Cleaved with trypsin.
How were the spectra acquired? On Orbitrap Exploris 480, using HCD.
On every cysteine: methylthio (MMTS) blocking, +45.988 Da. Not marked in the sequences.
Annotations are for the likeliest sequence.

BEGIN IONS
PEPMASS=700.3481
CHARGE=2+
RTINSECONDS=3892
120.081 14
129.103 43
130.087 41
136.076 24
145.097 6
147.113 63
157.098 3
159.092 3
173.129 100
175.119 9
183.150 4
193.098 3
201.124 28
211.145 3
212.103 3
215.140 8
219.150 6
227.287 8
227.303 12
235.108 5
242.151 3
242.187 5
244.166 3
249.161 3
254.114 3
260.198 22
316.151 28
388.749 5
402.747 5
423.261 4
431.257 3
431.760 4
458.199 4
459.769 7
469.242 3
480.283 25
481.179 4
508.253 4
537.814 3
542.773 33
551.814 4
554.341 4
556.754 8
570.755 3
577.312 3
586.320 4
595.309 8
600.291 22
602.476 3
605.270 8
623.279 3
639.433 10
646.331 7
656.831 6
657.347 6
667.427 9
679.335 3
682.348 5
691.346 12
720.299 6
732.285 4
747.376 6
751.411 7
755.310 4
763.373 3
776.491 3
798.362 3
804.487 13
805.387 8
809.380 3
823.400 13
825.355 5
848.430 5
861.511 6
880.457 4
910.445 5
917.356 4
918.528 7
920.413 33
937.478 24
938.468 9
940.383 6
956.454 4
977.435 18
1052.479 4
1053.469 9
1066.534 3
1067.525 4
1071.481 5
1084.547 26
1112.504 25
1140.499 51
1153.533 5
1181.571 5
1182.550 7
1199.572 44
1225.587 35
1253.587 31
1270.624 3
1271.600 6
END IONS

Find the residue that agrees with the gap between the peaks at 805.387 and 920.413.
Spacing 115.026 -> asparagine (N) with deamidation, residue mass 115.027.

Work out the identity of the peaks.
Imm-F at 120.081, y_1-H2O at 129.103, y_1-NH3 at 130.087, Imm-Y at 136.076, y_1 at 147.113, a_2 at 173.129, b_2 at 201.124, y_2-H2O at 242.187, y_2 at 260.198, b_3 at 316.151, y_3 at 423.261, int. GERN[Deamidated] at 458.199, y_8 2+ at 469.242, y_4 at 480.283, y_9 2+ at 542.773, b_10 2+ at 570.755, y_5 at 595.309, y_10 2+ at 600.291, y_11 2+ at 656.831, precursor-H2O 2+ at 691.346, y_6 at 751.411, b_7 at 805.387, y_7 at 880.457, b_8 at 920.413, y_8 at 937.478, b_9 at 977.435, y_9-H2O at 1066.534, y_9-NH3 at 1067.525, y_9 at 1084.547, a_10 at 1112.504, b_10 at 1140.499, y_10-H2O at 1181.571, y_10-NH3 at 1182.550, y_10 at 1199.572, a_11 at 1225.587, b_11 at 1253.587

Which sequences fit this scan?
SLDFGERN[Deamidated]GYLK, very high, 99%

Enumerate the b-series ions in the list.
b2, b3, b7, b8, b9, b10 and b11.